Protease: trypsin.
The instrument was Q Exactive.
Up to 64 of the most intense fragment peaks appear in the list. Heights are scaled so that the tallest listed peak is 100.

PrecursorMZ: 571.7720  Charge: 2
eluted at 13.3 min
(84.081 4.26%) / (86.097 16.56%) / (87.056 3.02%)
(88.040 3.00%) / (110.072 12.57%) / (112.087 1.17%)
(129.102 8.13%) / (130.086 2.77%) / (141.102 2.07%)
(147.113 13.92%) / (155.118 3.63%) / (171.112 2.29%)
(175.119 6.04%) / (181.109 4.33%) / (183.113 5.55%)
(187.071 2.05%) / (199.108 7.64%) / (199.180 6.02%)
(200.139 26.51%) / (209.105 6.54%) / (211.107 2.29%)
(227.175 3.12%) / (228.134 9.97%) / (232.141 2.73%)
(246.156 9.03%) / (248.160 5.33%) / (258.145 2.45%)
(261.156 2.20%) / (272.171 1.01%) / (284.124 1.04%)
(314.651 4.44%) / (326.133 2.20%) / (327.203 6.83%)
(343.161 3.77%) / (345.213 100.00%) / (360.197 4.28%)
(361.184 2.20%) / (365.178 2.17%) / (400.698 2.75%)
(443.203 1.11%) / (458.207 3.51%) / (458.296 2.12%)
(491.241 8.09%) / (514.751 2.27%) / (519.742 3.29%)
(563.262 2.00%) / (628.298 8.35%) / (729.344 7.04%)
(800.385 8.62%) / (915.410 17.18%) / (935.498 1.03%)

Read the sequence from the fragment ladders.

The neutral mass of the precursor (m/z 571.7720, 2+) is 1141.529 Da.

y ions, from the C-terminus, starting at water plus a proton (19.018):
y1 175.119: +156.101 = R
y2 232.141: +57.022 = G
y3 360.197: +128.056 = Q
y4 491.241: +131.044 = M
y5 628.298: +137.057 = H
y6 729.344: +101.046 = T
y7 800.385: +71.041 = A
y8 915.410: +115.025 = D
Step from the final y ion to the whole peptide (MH+): 227.13 = a gap that could be A + R, or L/I + N, or Q + V

b ladder from the N-terminus, baseline proton = 1.007:
b2 228.134: +227.127 = a gap that could be A + R, or L/I + N, or Q + V
b3 343.161: +115.027 = D

Sequence with mass gaps: {227.127}DATHMQGR.

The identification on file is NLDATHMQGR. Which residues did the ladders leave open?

Gap 227.127 -> NL (227.127)
Peptide mass: 1141.530 Da (calculated).

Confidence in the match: 99%
Assignments: {"y1+": 175.119, "y2+": 232.141, "y3+": 360.197, "y4+": 491.241, "y5+": 628.298, "y5++": 314.651, "y6+": 729.344, "y6++": 365.178, "y7+": 800.385, "y7++": 400.698, "y8+": 915.410, "y8++": 458.207, "y9++": 514.751, "b2+": 228.134, "b3+": 343.161, "b2-NH3+": 211.107, "b3-NH3+": 326.133, "a1+": 87.056, "a2+": 200.139, "parent-NH3++": 563.262, "int(DA)": 187.071, "imm. L/I": 86.097, "imm. D": 88.040, "imm. H": 110.072, "imm. R-NH3": 112.087}